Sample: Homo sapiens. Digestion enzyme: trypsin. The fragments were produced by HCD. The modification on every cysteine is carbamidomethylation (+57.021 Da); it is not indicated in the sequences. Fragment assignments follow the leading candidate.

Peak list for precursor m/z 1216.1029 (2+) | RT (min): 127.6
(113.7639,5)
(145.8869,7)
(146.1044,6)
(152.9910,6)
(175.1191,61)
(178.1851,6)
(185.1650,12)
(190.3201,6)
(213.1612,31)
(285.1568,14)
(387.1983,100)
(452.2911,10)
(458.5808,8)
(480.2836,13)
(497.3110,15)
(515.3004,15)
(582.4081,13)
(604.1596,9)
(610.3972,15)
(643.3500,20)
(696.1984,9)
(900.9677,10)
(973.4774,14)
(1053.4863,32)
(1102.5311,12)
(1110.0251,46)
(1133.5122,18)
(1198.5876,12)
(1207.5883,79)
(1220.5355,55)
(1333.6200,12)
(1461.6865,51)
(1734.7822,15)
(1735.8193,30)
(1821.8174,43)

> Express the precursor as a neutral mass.
2430.191 Da, which is the difference m/z − 1.00728 multiplied by 2.

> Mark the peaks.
{"175.1191": "y1", "185.1650": "a2", "213.1612": "b2", "285.1568": "LGN internal", "387.1983": "y3", "480.2836": "b5-NH3", "497.3110": "b5", "515.3004": "y4", "610.3972": "b6", "643.3500": "y5", "973.4774": "y8", "1053.4863": "y19²⁺", "1110.0251": "y20²⁺", "1133.5122": "y9", "1207.5883": "precursor-NH3²⁺", "1220.5355": "y10", "1333.6200": "y11", "1461.6865": "y12", "1734.7822": "y15", "1821.8174": "y16"}

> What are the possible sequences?
* LVLGNLSGTDQLSCNSEQKPDR	99%